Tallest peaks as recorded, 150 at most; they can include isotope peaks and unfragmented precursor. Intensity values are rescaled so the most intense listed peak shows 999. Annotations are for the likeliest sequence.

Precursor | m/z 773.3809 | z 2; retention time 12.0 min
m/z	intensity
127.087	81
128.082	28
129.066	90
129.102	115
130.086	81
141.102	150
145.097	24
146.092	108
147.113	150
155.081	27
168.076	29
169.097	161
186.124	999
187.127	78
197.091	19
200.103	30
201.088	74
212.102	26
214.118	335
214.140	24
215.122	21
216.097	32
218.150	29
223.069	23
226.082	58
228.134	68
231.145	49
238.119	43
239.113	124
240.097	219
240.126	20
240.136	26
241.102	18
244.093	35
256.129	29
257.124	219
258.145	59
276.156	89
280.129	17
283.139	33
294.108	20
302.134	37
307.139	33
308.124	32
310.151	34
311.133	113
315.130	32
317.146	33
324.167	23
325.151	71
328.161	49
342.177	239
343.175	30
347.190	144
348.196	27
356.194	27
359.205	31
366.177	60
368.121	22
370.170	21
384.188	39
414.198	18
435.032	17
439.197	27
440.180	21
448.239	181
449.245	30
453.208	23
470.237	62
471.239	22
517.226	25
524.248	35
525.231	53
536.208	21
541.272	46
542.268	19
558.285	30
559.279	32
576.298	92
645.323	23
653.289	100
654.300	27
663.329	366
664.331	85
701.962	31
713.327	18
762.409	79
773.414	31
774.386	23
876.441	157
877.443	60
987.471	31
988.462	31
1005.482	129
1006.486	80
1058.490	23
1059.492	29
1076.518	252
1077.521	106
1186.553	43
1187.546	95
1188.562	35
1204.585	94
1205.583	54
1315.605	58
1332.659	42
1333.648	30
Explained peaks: 147.113 y1 +K, 276.156 y2 +E, 347.190 y3 +A, 448.239 y4 +T, 576.298 y5 +Q, 663.329 y6 +S, 876.441 y8 +NV, 1005.482 y9 +E, 1076.518 y10 +A, 1204.585 y11 +Q, 214.118 b2 +NV, 342.177 b3 +Q, 470.237 b4 +Q, 541.272 b5 +A, 129.102 y1-H2O, 130.086 y1-NH3, 258.145 y2-H2O, 558.285 y5-H2O, 645.323 y6-H2O, 987.471 y9-H2O, 1059.492 y10-NH3, 1187.546 y11-NH3, 1315.605 y12-NH3, 197.091 b2-NH3, 324.167 b3-H2O, 325.151 b3-NH3, 453.208 b4-NH3, 524.248 b5-NH3, 653.289 b6-NH3, 186.124 a2, 200.103 internal QA, 201.088 internal AE, 216.097 internal SQ, 226.082 internal EN-H2O, 228.134 internal VQ, 244.093 internal EN, 257.124 internal QQ, 302.134 internal TAE, 315.130 internal AEN, 317.146 internal SQT, 328.161 internal QQA, 356.194 internal VQQ, 414.198 internal AENV, 187.127 a2 isotope, 215.122 b2 isotope, 348.196 y3 isotope, 449.245 y4 isotope, 471.239 b4 isotope, 664.331 y6 isotope, 877.443 y8 isotope, 1006.486 y9 isotope, 1077.521 y10 isotope, 1205.583 y11 isotope
Sequence: NVQQAENVSQTAEK (very strong, 99%)
Mods: none | Formula: C62H104N20O26 | Mass error: +2.7 ppm | Share of listed intensity explained: 69% | Cleavages seen: 11 of 13 | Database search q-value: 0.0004 | Organism: Mus musculus | Observed mass: 1544.747 Da | Residues whose order the peaks leave open: N1-V2, N7-V8

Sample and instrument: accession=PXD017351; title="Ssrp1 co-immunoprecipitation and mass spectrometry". The sample was obtained from Mus musculus. Proteins were digested with trypsin. Spectra were acquired by HCD fragmentation; the instrument was Q Exactive.